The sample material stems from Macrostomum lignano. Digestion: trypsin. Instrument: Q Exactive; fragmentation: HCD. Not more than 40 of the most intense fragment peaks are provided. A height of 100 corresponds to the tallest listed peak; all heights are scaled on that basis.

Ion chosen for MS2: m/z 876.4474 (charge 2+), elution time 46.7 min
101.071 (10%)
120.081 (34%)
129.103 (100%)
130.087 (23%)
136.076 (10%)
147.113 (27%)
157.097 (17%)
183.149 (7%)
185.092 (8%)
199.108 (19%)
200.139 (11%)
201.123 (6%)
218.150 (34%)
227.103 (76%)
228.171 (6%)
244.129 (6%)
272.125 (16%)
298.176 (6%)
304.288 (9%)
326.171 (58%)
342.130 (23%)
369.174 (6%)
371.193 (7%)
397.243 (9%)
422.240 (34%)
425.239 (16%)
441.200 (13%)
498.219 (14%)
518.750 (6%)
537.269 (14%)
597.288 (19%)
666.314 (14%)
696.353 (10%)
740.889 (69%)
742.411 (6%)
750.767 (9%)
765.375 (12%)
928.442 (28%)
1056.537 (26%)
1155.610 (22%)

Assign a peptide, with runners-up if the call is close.
GVDPEVVKYVEDGFAK
Posterior probability: 99%
Runners-up: -

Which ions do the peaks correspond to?
| m/z | ion |
|---|---|
| 129.103 | a2 |
| 227.103 | internal PE |
| 740.889 | y13++ |
| 326.171 | internal PEV |
| 120.081 | imm(F) |
| 218.150 | y2 |
| 422.240 | y4 |
| 928.442 | y8 |
| 147.113 | y1 |
| 1056.537 | y9 |
| 130.087 | y1-NH3 |
| 342.130 | internal DPE |
| 1155.610 | y10 |
| 597.288 | b6 |
| 199.108 | internal PE-CO |
| 157.097 | b2 |
| 425.239 | internal PEVV |
| 272.125 | b3 |
| 666.314 | y6 |
| 498.219 | b5 |
| 537.269 | y5 |
| 441.200 | internal VDPE |
| 765.375 | y7 |
| 200.139 | y2-H2O |
| 136.076 | imm(Y) |
| 696.353 | b7 |
| 244.129 | a3 |
| 228.171 | internal VK |
| 201.123 | y2-NH3 |
| 369.174 | b4 |

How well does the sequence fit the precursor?
Error +1.4 ppm vs. calculated m/z 876.4462.

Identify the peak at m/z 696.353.
What appears at m/z 696.353 is b7, namely the first 7 residues (GVDPEVV), charge 1+.

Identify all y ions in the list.
y1, y2, y4, y5, y6, y7, y8, y9, y10 and y13.